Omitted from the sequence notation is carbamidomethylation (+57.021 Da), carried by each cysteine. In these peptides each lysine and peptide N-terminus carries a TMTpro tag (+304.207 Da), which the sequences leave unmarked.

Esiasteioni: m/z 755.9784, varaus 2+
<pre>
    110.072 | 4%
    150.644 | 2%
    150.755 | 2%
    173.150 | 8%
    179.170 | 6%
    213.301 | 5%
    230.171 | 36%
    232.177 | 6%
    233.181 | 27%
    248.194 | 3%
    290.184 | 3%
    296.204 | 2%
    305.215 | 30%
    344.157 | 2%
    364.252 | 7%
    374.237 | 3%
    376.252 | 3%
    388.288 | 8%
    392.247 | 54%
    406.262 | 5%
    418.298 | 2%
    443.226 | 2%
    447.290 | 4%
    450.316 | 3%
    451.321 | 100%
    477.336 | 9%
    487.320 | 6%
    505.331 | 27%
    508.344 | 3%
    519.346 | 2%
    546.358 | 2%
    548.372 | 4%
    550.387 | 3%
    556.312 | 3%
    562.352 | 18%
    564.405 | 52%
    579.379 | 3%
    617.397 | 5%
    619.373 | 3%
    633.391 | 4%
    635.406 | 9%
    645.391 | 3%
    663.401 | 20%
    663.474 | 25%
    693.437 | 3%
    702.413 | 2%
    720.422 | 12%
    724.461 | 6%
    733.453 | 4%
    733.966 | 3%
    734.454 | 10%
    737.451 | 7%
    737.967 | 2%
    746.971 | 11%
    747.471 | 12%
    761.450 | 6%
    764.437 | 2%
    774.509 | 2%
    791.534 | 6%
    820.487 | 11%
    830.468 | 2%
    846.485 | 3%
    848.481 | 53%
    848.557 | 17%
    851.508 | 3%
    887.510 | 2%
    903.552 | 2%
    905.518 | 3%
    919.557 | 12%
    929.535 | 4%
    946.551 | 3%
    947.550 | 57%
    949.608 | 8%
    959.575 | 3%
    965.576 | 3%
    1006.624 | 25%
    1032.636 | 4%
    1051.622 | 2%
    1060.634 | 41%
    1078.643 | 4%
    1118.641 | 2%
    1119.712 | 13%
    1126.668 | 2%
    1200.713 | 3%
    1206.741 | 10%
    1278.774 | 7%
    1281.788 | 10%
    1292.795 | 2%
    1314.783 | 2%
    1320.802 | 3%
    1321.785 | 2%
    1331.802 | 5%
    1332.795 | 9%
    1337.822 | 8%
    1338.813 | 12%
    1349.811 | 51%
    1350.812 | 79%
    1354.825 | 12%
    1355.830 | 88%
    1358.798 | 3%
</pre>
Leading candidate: SLGTGQVIK (99%)
PTMs: only the fixed ones
Chemical formula: C55[13C]14H121N13[15N]4O19
Theoretical neutral mass: 1509.9376 Da
Share of listed intensity explained: 54%
Backbone bonds with an ion: 8 of 8
Termini: one end was not made by the enzyme
Stretches of unproven order: none
Marked peaks: tag ion at 305.215; int GTGQ at 344.157; a1 at 364.252; b1 at 392.247; y1 at 451.321; a2 at 477.336; b2-H2O at 487.320; b2 at 505.331; b3 at 562.352; y2 at 564.405; a4 at 635.406; b4-H2O at 645.391; b4 at 663.401; y3 at 663.474; b5-H2O at 702.413; b5 at 720.422; precursor-H2O²⁺ at 746.971; precursor-NH3²⁺ at 747.471; y4-NH3 at 774.509; y4 at 791.534; a6 at 820.487; b6-H2O at 830.468; b6 at 848.481; y5 at 848.557; a7 at 919.557; b7-H2O at 929.535; b7 at 947.550; y6 at 949.608; y7 at 1006.624; a8 at 1032.636; b8 at 1060.634; y8 at 1119.712

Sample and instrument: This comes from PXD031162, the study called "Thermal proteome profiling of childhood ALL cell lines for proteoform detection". Species: Homo sapiens. Experimental condition: material: cells; health: childhood B cell precursor acute lymphoblastic leukemia; extract: soluble protein after heat treatment; fraction: 57. The peptides result from digestion with trypsin. Fragmentation: HCD; instrument: Q Exactive HF.